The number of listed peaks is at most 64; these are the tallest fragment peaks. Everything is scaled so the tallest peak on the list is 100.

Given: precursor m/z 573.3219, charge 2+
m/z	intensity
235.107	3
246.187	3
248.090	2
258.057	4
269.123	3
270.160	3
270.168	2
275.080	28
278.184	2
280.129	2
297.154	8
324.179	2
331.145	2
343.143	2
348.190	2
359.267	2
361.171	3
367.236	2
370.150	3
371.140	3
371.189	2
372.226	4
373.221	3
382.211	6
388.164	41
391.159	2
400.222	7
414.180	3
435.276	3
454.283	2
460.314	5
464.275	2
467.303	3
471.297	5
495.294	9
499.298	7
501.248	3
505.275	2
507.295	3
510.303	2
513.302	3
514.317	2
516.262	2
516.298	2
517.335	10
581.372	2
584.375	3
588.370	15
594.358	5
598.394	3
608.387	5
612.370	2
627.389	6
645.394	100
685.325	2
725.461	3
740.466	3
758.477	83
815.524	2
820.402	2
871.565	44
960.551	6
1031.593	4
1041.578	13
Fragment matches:
| m/z | ion |
|---|---|
| 359.267 | y3+ +LVK |
| 460.314 | y4+ +T |
| 517.335 | y5+ +G |
| 588.370 | y6+ +A |
| 645.394 | y7+ +G |
| 758.477 | y8+ +I |
| 871.565 | y9+ +L |
| 1031.593 | y10+ +C(cam) |
| 516.298 | y10++ |
| 275.080 | b2+ +NC(cam) |
| 388.164 | b3+ +L |
| 501.248 | b4+ +I |
| 627.389 | y7-H2O+ |
| 740.466 | y8-H2O+ |
| 507.295 | y10-H2O++ |
| 258.057 | b2-NH3+ |
| 370.150 | b3-H2O+ |
| 371.140 | b3-NH3+ |
Peptide: NC(cam)LIGAGTLVK [99%]
Modified residues: carbamidomethylation on C2
Theoretical neutral mass: 1144.6274 Da
Error: +1.6 ppm
Matched intensity: 70%
Cleavages seen: 8 of 10
Neutral mass: 1144.629 Da

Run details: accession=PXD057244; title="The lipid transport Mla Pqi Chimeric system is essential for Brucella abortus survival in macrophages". The sample was prepared from Brucella abortus. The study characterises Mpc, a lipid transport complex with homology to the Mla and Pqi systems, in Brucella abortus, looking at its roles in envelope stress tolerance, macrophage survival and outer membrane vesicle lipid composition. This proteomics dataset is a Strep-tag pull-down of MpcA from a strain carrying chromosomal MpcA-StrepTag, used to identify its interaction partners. Sample conditions: material: cell lysate; extract: Strep-tag affinity pull-down of MpcA (MagStrep XT beads). Digested with trypsin. Instrument of acquisition: timsTOF Pro.